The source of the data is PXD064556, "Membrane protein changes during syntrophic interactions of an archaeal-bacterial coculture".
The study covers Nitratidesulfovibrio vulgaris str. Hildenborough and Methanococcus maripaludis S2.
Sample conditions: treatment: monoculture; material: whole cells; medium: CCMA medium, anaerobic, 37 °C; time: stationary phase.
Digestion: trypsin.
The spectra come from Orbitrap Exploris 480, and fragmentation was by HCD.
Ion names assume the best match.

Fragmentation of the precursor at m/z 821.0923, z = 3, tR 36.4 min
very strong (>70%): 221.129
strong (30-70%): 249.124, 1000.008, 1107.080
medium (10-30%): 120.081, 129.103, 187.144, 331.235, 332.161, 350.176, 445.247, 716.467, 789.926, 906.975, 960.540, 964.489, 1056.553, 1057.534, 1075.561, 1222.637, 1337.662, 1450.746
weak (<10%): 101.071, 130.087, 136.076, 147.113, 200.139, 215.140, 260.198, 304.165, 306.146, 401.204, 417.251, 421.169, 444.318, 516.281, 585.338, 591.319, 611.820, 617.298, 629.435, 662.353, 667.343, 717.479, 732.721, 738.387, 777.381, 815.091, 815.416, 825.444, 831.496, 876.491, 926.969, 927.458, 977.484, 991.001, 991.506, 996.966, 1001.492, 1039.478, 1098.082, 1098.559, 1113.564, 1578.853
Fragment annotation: y1 at 147.11; y2 at 260.20; y3 at 331.24; y4 at 444.32; y6 at 629.44; y7 at 716.47; y8 at 831.50; y9 at 960.54; y10 at 1075.56; y11 at 1222.64; y11 2+ at 611.82; y12 at 1337.66; y13 at 1450.75; y14 at 1578.85; y14 2+ at 789.93; y15 2+ at 825.44; y16 2+ at 906.98; y17 2+ at 964.49; y18 2+ at 1000.01; y19 2+ at 1056.55; y20 2+ at 1107.08; y20 3+ at 738.39; b2 at 249.12; b3 at 350.18; y1-H2O at 129.10; y1-NH3 at 130.09; y18-H2O 2+ at 991.00; y20-NH3 2+ at 1098.56; b3-H2O at 332.16; b4-H2O at 445.25; b5-H2O at 516.28; a2 at 221.13; parent-H2O 3+ at 815.09; parent-NH3 3+ at 815.42; int TI-CO at 187.14; int AK at 200.14; int TI at 215.14; int TIAD at 401.20; imm(F) at 120.08; imm(Y) at 136.08; y18-H2O 2+ M+1 at 991.51
Best match: TFTIADYAKLDFDEDSGKIALK
Estimated probability: 99%
Modifications: none | Error: +5.1 ppm | Protein match: S-layer protein (slp, Q6M088) | Protein's organism: Methanococcus maripaludis | Measured neutral mass: 2460.255 Da